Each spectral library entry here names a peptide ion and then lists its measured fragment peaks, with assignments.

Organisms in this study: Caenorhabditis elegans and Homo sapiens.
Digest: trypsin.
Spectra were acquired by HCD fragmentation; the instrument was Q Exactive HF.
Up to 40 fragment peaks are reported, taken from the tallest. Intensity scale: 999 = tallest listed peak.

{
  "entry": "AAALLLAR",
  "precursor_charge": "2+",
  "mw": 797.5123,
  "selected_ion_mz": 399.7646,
  "ms2": [[70.066,324],[72.081,415],[74.061,103],[84.045,101],[84.082,304],[86.097,999,"L/I immonium"],[102.056,83],[102.092,195],[110.072,261],[115.087,280,"a2"],[120.081,453],[123.117,210],[129.102,306],[130.087,184],[136.076,132],[143.082,354,"b2"],[143.118,88],[147.113,245],[157.134,155],[165.107,84],[169.097,93],[175.119,295,"y1"],[183.149,102],[185.129,108],[185.165,159],[193.139,155],[201.124,93],[202.107,183],[211.144,115],[214.119,155,"b3"],[246.133,131],[249.124,76],[265.159,101],[310.177,114],[324.228,82],[359.240,135,"y3"],[406.749,75],[472.326,250,"y4"],[585.408,105,"y5"],[656.449,156,"y6"]]
}
Estimated confidence: near certain

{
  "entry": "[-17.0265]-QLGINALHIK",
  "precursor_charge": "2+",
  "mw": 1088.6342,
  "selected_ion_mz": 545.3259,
  "ms2": [[84.045,65,"a1"],[84.082,141,"K-NH3 immonium"],[86.097,999,"L/I immonium"],[102.055,68],[110.072,287,"H immonium"],[120.081,152],[129.103,165,"y1-H2O"],[130.087,140,"y1-NH3"],[136.076,115],[143.118,319,"internal-LG-CO"],[147.113,226,"y1"],[159.092,62],[171.113,51,"internal-LG"],[171.149,78],[175.119,93],[183.149,150],[187.144,55],[197.130,93,"a2"],[199.181,111],[200.140,119,"internal-IN-CO"],[211.144,76],[223.155,44,"internal-LH-CO"],[225.124,70,"b2"],[228.136,51,"internal-IN"],[251.151,95,"internal-LH"],[260.197,60,"y2"],[262.119,56],[331.164,88],[356.728,80],[367.235,96],[397.257,94,"y3"],[436.229,86,"internal-NALH"],[510.339,45,"y4"],[549.316,58],[580.308,47,"b6"],[581.385,55],[643.290,74],[695.420,157,"y6"],[714.369,72],[862.438,42]]
}
Estimated confidence: near certain

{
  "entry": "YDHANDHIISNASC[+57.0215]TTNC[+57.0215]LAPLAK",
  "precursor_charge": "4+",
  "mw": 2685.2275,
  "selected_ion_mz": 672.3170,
  "ms2": [[185.092,95],[199.181,82,"internal-II-CO"],[211.145,150,"internal-PL"],[218.150,330,"y2"],[227.176,93,"internal-II"],[240.098,192],[258.109,84],[273.120,94,"internal-SNA"],[282.181,205,"internal-LAP"],[297.120,180],[361.197,89],[368.193,234],[396.188,139],[413.167,271],[427.165,348,"b7++"],[428.287,999,"y4"],[467.223,81],[469.712,137],[474.284,108],[483.706,265,"b8++"],[499.325,430,"y5"],[540.252,186,"b9++"],[545.320,273],[574.757,81,"b10-H2O++"],[583.766,122,"b10++"],[612.410,216,"y6"],[616.357,642],[631.781,209,"b11-H2O++"],[640.785,281,"b11++"],[676.305,426,"b12++"],[710.819,162,"b13-H2O++"],[716.264,78,"b6"],[719.820,106,"b13++"],[772.445,628,"y7"],[847.486,99],[853.317,246,"b7"],[886.483,226,"y8"],[946.555,113],[966.410,155,"b8"],[1079.494,125,"b9"]]
}
Estimated confidence: near certain